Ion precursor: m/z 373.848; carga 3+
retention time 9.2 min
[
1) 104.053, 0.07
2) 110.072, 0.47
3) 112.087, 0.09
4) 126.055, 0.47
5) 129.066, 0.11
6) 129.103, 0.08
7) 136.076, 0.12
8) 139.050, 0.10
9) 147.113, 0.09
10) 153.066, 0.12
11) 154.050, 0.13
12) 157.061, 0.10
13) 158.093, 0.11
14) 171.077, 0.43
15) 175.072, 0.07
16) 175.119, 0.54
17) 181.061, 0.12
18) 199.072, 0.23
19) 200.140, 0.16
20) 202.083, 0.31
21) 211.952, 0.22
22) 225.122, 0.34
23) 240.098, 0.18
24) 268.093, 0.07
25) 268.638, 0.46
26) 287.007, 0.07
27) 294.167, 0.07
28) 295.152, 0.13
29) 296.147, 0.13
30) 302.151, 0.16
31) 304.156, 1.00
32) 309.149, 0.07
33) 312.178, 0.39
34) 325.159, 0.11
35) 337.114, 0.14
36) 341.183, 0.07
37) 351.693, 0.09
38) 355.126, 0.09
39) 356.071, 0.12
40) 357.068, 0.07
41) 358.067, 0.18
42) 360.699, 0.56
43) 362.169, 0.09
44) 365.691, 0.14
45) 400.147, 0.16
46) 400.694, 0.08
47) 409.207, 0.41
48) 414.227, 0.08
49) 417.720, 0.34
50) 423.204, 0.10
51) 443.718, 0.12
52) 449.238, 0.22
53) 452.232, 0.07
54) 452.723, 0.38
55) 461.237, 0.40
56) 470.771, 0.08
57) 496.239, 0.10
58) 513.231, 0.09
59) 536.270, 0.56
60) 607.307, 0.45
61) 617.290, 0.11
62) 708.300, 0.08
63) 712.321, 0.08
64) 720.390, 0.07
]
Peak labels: {"175.119": "y1 +R", "312.178": "y2 +H", "449.238": "y3 +H", "225.122": "y3^2", "536.270": "y4 +S", "268.638": "y4^2", "607.307": "y5 +A", "304.156": "y5^2", "720.390": "y6 +L", "360.699": "y6^2", "417.720": "y7^2 +N", "461.237": "y8^2 +S", "199.072": "b2 +(-17.03)-QS", "400.147": "b4 +SN", "513.231": "b5 +L", "158.093": "y1-NH3", "294.167": "y2-H2O", "295.152": "y2-NH3", "351.693": "y6-H2O^2", "409.207": "y7-NH3^2", "452.232": "y8-H2O^2", "452.723": "y8-NH3^2", "496.239": "y9-NH3^2", "181.061": "b2-H2O", "268.093": "b3-H2O", "171.077": "a2", "157.061": "int. SS-H2O", "175.072": "int. SS", "202.083": "int. SN", "110.072": "imm H", "112.087": "imm R-NH3"}
ID: (-17.03)-QSSNLASHHR (very high, 99%)
PTMs: cyclisation to pyroglutamate on the N-terminus; Formula: C45H70N18O16; Calculated mass: 1118.5217 Da; Intensity explained: 69%; Neutral mass: 1118.522 Da

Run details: This one is from Homo sapiens. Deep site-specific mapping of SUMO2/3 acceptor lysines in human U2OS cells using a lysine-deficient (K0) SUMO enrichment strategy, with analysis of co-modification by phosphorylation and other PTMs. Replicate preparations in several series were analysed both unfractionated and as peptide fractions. Recorded for this sample: strain: U2OS; material: cells; method: Q Exactive HF; fraction: F3. Enzyme used for proteolysis: trypsin. Fragmented by HCD.